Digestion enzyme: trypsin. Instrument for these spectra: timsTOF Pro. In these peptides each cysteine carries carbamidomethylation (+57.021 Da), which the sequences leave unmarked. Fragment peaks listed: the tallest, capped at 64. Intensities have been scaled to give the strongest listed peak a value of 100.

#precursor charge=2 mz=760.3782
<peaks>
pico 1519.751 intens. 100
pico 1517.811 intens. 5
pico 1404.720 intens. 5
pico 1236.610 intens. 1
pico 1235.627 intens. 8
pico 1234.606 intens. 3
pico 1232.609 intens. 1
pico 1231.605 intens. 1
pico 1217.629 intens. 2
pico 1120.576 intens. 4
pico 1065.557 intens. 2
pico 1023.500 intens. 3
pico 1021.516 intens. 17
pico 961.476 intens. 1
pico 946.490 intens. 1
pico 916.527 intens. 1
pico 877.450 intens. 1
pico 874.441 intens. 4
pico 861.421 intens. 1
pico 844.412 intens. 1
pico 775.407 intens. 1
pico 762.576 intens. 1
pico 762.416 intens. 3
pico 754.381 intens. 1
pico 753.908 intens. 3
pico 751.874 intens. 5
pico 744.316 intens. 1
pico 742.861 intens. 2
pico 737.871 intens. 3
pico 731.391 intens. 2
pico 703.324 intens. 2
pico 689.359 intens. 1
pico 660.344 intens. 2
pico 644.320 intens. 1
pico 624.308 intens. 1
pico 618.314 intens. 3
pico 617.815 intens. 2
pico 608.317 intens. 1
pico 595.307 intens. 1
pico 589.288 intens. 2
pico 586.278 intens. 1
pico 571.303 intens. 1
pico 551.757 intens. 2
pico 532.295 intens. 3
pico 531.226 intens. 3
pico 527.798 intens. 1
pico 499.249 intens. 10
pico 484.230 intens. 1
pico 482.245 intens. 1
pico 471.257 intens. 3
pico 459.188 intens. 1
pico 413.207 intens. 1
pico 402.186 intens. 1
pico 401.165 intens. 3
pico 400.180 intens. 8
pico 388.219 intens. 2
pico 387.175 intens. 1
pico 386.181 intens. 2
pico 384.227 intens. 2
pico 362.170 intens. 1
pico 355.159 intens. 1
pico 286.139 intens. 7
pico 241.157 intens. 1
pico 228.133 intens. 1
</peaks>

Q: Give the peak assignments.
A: 660.344 is y5, 874.441 is y7, 1021.516 is y8, 1120.576 is y9, 1234.606 is y10, 617.815 is y10++, 1404.720 is y12, 286.139 is b3, 400.180 is b4, 499.249 is b5, 1231.605 is b11, 386.181 is y3-H2O, 744.316 is b7-NH3, 471.257 is a5, 751.874 is parent-NH3++, 1519.751 is parent, 362.170 is int(VFD), 384.227 is int(GINV), 1232.609 is b11 M+1

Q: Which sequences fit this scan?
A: DGINVFDVQKDNR
ID confidence: confident, 99%
Alternatives: none found

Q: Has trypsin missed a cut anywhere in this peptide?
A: 1; cleavage was missed after K10.

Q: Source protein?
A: Porin (SAMN05444388_101124, A0A1M5FVJ1), residues 35 to 47.